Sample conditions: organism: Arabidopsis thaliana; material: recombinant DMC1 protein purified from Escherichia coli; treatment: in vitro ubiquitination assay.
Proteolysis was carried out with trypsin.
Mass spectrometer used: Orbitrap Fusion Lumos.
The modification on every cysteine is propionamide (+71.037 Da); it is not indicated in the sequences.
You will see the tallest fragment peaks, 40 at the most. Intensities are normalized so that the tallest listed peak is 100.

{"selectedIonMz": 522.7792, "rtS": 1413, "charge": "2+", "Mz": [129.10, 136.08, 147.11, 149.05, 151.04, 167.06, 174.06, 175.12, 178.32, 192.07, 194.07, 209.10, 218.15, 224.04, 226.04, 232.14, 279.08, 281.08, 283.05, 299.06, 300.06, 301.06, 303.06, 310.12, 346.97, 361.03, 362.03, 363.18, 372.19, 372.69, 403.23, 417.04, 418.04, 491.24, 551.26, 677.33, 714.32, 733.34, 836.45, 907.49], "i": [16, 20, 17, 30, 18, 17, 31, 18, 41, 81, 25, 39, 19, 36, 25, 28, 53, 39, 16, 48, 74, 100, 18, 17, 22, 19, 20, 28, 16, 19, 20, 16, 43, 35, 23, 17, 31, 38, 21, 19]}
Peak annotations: 129.10 y1-18, 136.08 Y immonium, 147.11 y1, 209.10 b2, 218.15 y2, 551.26 b5, 714.32 b6, 836.45 y7, 907.49 y8
Candidates, best first:
  HAVENYLAK | 0.99
Formula: C47H73N13O14 | Calculated monoisotopic mass: 1043.5400 Da | Bond coverage: 6 of 8 | Precursor neutral mass: 1043.544 Da